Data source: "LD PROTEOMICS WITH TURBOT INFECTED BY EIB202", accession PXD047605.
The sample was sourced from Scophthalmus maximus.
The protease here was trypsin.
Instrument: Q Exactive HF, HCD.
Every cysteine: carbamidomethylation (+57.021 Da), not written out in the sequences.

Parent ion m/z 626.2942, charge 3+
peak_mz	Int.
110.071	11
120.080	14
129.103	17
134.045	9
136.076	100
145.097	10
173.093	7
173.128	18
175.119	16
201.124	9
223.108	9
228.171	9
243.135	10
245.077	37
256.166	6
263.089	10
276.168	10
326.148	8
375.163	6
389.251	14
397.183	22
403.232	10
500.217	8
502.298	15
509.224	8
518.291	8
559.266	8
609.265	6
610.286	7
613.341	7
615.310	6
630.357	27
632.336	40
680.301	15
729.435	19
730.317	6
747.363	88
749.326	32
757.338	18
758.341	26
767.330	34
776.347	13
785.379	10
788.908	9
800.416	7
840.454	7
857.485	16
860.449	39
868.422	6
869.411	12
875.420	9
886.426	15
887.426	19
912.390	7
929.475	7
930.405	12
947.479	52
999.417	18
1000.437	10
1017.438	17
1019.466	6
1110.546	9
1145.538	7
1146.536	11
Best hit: TSHAPDASYSLDNELTR - almost certain
Formula: C78H121N23O31 | Theoretical neutral mass: 1875.8599 Da | Explained intensity: 60% | Bond coverage: 13 of 16 | Neutral mass: 1875.861 Da | Order not shown by the fragments: T1-H3, P5-D6
Ion assignments: 110.071 is immonium H | 136.076 is immonium Y | 173.128 is internal SL-CO | 175.119 is y1 | 201.124 is internal SL | 243.135 is internal EL | 276.168 is y2 | 326.148 is b3 | 375.163 is b8-H2O++ | 389.251 is y3 | 397.183 is b4 | 500.217 is b10-H2O++ | 509.224 is b10++ | 518.291 is y4 | 609.265 is b6 | 615.310 is y5-NH3 | 632.336 is y5 | 680.301 is b7 | 747.363 is y6 | 749.326 is b8-H2O | 767.330 is b8 | 860.449 is y7 | 912.390 is b9-H2O | 929.475 is y8-H2O | 930.405 is b9 | 947.479 is y8 | 999.417 is b10-H2O | 1017.438 is b10 | 1110.546 is y9
Further peaks fit a co-eluting peptide: QRIEEETMQVQVVER [z=3] - 403.232 is y3 | 502.298 is y4 | 630.357 is y5 | 785.379 is b6 | 857.485 is y7 | 886.426 is b7